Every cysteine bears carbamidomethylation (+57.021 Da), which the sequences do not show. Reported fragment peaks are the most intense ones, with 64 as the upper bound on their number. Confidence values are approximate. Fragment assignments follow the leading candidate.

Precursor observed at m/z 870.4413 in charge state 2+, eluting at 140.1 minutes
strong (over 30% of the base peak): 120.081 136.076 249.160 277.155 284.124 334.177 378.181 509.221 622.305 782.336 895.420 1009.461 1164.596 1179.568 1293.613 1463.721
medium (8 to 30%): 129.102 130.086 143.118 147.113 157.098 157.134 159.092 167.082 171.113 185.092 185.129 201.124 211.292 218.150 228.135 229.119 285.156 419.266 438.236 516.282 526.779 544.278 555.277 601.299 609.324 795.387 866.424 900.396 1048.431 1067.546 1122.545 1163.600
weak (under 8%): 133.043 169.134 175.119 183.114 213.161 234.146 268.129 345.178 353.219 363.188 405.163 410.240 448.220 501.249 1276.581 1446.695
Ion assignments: a2 at 249.160 | immonium Y at 136.076 | b3 at 334.177 | y8 at 1009.461 | y10 at 1179.568 | y6 at 782.336 | y11 at 1293.613 | y3 at 378.181 | b2 at 277.155 | y4 at 509.221 | y7 at 895.420 | y13 at 1463.721 | y5 at 622.305 | y1-H2O at 129.102 | y1 at 147.113 | y9 at 1122.545 | internal LG-CO at 143.118 | internal GLN at 285.156 | internal LG at 171.113 | y2 at 218.150 | b6-NH3 at 601.299 | y1-NH3 at 130.086 | y2-NH3 at 201.124 | internal LN at 228.135 | b5-NH3 at 544.278 | y13-NH3 at 1446.695 | internal CLM at 405.163 | immonium C(cam) at 133.043 | internal LNLC at 501.249 | y11-NH3 at 1276.581
Best candidate: YLGLNGLNLCLMCAK (99%)
Mods: only the fixed ones | Elemental formula: C75H126N20O21S3 | Monoisotopic mass: 1738.8569 Da | Error: +6.4 ppm | Matched intensity: 72% | Species: Homo sapiens | Precursor neutral mass: 1738.868 Da | Order not fixed by the main ion series: Y1-L2

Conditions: This one is from Homo sapiens. Sample details: material: stimulated saliva; extract: LysC and trypsin digest; method: nano-LC C18 reversed phase, Q Exactive HF, top12 DDA HCD. MS/MS fragmentation: HCD.